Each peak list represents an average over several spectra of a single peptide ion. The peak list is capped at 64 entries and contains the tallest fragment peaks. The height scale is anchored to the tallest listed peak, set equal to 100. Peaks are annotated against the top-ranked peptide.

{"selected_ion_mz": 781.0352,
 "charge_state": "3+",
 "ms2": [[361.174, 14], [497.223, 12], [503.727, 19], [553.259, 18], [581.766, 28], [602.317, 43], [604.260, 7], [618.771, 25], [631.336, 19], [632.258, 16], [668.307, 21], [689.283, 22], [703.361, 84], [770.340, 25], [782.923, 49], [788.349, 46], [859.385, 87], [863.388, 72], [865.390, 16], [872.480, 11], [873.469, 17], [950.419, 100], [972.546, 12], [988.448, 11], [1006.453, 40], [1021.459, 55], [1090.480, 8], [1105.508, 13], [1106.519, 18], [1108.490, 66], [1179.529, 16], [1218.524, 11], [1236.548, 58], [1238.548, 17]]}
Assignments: y3+ +DAR 361.174 | y5+ +LQ 602.317 | y6+ +T 703.361 | y7+ +C[Carbamidomethyl] 863.388 | y8+ +S 950.419 | y9+ +A 1021.459 | y10+ +S 1108.490 | y11+ +A 1179.529 | y12+ +G 1236.548 | y12++ 618.771 | y13++ +V 668.307 | b6+ 632.258 | b7+ +G 689.283 | b8+ +V 788.349 | b9+ +A 859.385 | b10+ +F 1006.453 | b11+ +V 1105.508 | y10-H2O+ 1090.480 | y12-H2O+ 1218.524 | b8-H2O+ 770.340 | b10-H2O+ 988.448 | a6+ 604.260 | b11+ M+1 1106.519
Peptide: LAC[Carbamidomethyl]TGEGVAFVGASASC[Carbamidomethyl]TLQDAR (secure, 99%)
Modifications: carbamidomethylation on C3 and carbamidomethylation on C17
Chemical formula: C96H157N29O35S2
Calculated monoisotopic mass: 2340.0838 Da
Share of listed intensity explained: 80%
Cleavages seen: 14 of 22
Residues whose order the peaks leave open: L1-E6, L19-Q20, D21-R23

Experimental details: The sample derives from Zea mays. The technique used to fragment the peptides was CID.